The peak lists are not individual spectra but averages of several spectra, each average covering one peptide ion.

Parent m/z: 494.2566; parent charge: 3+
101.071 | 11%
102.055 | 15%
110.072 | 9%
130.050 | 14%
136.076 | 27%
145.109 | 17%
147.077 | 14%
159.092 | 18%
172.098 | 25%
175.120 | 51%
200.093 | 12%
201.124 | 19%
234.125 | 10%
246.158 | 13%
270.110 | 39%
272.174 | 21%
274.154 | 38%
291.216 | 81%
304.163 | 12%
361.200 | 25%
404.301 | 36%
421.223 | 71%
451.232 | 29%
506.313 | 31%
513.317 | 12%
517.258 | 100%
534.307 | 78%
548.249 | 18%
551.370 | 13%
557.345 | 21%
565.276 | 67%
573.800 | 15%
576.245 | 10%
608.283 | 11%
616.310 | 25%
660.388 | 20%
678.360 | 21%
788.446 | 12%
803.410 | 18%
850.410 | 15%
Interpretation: [+144.1021]-EFLPGDINFER
Confidence: 99%
Mods: an iTRAQ 4-plex tag on the N-terminus | Formula: C65[13C]3H101N16[15N]O20 | Calculated mass: 1479.7480 Da | Intensity explained: 49%
Assigned peaks:
101.071 | 11% ?
102.055 | 15% immonium E
110.072 | 9% ?
130.050 | 14% ?
136.076 | 27% ?
145.109 | 17% tag ion
147.077 | 14% ?
159.092 | 18% ?
172.098 | 25% ?
175.120 | 51% y1
200.093 | 12% ?
201.124 | 19% ?
234.125 | 10% ?
246.158 | 13% a1
270.110 | 39% int(PGD)
272.174 | 21% ?
274.154 | 38% b1
291.216 | 81% ?
304.163 | 12% y2
361.200 | 25% ?
404.301 | 36% ?
421.223 | 71% b2
451.232 | 29% y3
506.313 | 31% a3
513.317 | 12% ?
517.258 | 100% ?
534.307 | 78% b3
548.249 | 18% y4-NH3
551.370 | 13% ?
557.345 | 21% ?
565.276 | 67% y4
573.800 | 15% ?
576.245 | 10% ?
608.283 | 11% ?
616.310 | 25% ?
660.388 | 20% ?
678.360 | 21% y5
788.446 | 12% ?
803.410 | 18% b6
850.410 | 15% y7

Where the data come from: Organism of origin: Plasmodium falciparum. Frag. method: HCD.